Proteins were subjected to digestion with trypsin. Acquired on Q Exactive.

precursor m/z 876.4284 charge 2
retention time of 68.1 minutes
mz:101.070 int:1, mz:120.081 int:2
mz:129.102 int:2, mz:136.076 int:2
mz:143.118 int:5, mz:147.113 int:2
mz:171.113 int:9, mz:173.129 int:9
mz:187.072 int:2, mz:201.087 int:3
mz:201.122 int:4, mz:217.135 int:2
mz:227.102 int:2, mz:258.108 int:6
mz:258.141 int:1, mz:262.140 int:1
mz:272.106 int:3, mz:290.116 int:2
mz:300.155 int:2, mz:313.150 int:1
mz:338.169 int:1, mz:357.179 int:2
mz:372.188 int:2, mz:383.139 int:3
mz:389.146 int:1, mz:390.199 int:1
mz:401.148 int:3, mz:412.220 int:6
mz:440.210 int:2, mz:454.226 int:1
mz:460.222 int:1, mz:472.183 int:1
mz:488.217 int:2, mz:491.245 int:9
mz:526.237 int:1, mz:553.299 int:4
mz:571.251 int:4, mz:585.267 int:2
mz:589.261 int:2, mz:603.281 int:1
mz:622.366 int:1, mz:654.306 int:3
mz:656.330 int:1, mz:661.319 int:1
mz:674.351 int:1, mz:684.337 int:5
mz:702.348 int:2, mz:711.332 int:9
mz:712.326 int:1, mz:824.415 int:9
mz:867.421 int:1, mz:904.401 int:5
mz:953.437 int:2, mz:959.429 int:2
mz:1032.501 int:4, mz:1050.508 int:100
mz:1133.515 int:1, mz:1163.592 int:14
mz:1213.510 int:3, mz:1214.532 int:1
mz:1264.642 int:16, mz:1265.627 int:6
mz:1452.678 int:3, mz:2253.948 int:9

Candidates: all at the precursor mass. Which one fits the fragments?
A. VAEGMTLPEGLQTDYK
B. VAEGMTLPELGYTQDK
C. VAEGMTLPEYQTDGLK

Choose B, VAEGMTLPELGYTQDK. Matches (b and y ions) = 13 for A, 16 for B and 12 for C.

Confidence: secure
Assigned peaks: 1050.51 = y9, 1264.64 = y11, 1163.59 = y10, 711.33 = y6, 824.42 = y7, 171.11 = b2, 491.25 = y4, 258.11 = AEG internal, 684.34 = b7-H2O, 143.12 = a2, 1032.50 = y9-H2O, 571.25 = b6-H2O, 272.11 = GMT-H2O internal, 201.09 = AE internal, 654.31 = y5, 136.08 = Y immonium, 357.18 = b4, 372.19 = y3-H2O, 488.22 = b5, 227.10 = PE internal, 187.07 = EG internal, 589.26 = b6, 702.35 = b7, 129.10 = y1-H2O, 290.12 = GMT internal, 300.16 = b3, 147.11 = y1, 101.07 = Q immonium, 674.35 = a7, 389.15 = AEGM internal, 661.32 = PELGYT internal, 390.20 = y3, 460.22 = a5, 262.14 = y2, 867.42 = precursor-H2O²⁺